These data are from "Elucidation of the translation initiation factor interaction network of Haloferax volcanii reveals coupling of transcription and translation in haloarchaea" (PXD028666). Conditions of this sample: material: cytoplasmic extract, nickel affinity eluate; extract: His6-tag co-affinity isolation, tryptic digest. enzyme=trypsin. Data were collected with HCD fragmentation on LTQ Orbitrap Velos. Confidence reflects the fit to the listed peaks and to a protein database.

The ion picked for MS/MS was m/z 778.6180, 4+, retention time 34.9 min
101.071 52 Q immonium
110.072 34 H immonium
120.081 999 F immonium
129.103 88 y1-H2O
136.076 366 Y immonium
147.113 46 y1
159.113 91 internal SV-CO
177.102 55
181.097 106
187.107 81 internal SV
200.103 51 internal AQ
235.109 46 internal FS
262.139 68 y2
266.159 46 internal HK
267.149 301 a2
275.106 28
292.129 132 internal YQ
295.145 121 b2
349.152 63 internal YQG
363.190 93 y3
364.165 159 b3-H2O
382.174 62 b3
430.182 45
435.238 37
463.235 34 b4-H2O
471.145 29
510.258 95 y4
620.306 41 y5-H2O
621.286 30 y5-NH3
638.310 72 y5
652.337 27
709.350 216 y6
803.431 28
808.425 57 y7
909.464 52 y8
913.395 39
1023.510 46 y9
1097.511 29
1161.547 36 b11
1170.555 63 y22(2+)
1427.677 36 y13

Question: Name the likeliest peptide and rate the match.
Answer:
* FFSVYQGFGGAEEHKGEFANTVAQFTDK (99%)

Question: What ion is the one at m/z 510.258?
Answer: The signal at m/z 510.258 corresponds to y4, namely the last 4 residues (FTDK), charge 1+.